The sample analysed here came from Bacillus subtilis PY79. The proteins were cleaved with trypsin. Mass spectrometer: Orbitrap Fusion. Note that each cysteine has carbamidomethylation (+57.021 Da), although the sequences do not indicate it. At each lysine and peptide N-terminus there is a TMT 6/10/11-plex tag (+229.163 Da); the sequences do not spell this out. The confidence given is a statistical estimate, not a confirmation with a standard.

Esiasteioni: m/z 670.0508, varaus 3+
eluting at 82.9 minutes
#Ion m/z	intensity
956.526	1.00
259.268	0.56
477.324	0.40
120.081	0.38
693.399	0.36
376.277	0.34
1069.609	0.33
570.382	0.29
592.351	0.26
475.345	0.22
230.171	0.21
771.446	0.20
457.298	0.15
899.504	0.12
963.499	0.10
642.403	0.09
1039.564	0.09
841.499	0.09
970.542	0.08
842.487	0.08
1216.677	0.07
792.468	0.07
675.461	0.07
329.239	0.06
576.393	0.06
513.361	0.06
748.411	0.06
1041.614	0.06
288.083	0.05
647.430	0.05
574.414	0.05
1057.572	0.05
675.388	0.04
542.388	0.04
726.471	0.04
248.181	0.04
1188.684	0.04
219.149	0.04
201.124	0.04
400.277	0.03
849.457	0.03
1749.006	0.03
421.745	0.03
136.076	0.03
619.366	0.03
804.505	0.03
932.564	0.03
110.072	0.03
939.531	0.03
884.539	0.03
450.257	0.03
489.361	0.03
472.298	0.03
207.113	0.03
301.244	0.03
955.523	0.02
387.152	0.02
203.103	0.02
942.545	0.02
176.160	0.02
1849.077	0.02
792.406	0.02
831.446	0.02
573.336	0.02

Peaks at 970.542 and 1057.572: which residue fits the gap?
Gap: 87.030 | Match: serine (S) | Residue mass: 87.032

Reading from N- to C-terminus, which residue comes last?
Lysine [K].

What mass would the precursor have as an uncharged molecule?
Evaluating 3 × (m/z − 1.00728) gives 2007.131 Da.

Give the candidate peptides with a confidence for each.
* AVLEEAGASFETVVK (confidence 98%)

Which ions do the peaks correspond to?
mz,ion
376.277,y1
475.345,y2
574.414,y3
675.461,y4
804.505,y5
400.277,b2
513.361,b3
642.403,b4
771.446,b5
842.487,b6
899.504,b7
970.542,b8
1057.572,b9
1039.564,b9-H2O
942.545,a8
387.152,int EEAG
120.081,immonium F
230.171,intact tag
Likely co-fragmented peptide: VQLVGDDLFVTNTK [z=3] - b2 457.298, y2 477.324, b3 570.382, b5 726.471, b6 841.499, b7 956.526, b8 1069.609, b9 1216.677